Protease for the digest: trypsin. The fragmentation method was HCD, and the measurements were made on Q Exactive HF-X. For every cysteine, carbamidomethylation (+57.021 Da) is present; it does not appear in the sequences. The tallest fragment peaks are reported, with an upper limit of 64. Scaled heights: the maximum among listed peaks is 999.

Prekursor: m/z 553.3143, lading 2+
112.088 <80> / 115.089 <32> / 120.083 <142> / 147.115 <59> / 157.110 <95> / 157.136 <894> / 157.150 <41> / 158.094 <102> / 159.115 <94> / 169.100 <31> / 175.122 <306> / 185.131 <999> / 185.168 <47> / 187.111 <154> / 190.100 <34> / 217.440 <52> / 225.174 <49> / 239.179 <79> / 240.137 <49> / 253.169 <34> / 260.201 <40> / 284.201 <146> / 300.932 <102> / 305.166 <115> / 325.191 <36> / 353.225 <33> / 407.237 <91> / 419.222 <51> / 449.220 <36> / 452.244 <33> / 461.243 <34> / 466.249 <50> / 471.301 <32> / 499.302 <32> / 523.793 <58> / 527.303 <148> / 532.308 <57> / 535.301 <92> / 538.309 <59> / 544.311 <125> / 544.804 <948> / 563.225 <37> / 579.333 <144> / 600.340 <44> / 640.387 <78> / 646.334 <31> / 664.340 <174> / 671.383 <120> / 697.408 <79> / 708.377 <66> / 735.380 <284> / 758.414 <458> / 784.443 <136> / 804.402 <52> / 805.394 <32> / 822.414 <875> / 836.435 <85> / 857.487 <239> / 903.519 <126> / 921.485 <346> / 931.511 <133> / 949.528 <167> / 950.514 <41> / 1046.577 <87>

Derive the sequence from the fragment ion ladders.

With a charge of 2+, the precursor at m/z 553.3143 amounts to 1104.614 Da as a neutral molecule.

Reading from the C-terminal end, the y series starts at water plus a proton (19.018):
y1 175.122: +156.104 = R
y(n) 466.249: +291.127 = perhaps Q + Y (order unknown)
y(n) 579.333: +113.084 = L/I
y(n) 708.377: +129.044 = E
y(n) 836.435: +128.058 = Q
y(n) 949.528: +113.093 = L/I
Final y -> MH+: 156.09 = R

The b series is read from the N-terminus and starts from a proton (1.007):
b(n) 527.303: +526.296 = an unread stretch
b(n) 640.387: +113.084 = L/I
b(n) 697.408: +57.021 = G
b(n) 784.443: +87.035 = S
b(n) 931.511: +147.068 = F
The last b ion falls 156.10 short of MH+ minus water, which corresponds to R

It matches RLQEIGSFR, which is 1104.604 Da by calculation. Note that the steps do not separate L from I.

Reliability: 90%
Identified fragments: 175.122 y1; 466.249 y4; 579.333 y5; 708.377 y6; 836.435 y7; 949.528 y8; 527.303 b4; 640.387 b5; 697.408 b6; 784.443 b7; 931.511 b8; 157.110 y1-H2O; 158.094 y1-NH3; 305.166 y2-NH3; 449.220 y4-NH3; 253.169 b2-NH3; 499.302 a4; 903.519 a8; 544.311 p-H2O²⁺; 544.804 p-NH3²⁺; 112.088 Imm-R-NH3; 120.083 Imm-F
Probable co-eluting peptide: ALVSAEQM[+15.9949]LK, charge 2, m/z 553.31; its peaks: 147.115 y1; 185.131 b2; 260.201 y2; 284.201 b3; 407.237 y3; 535.301 y4; 664.340 y5; 735.380 y6; 822.414 y7; 921.485 y8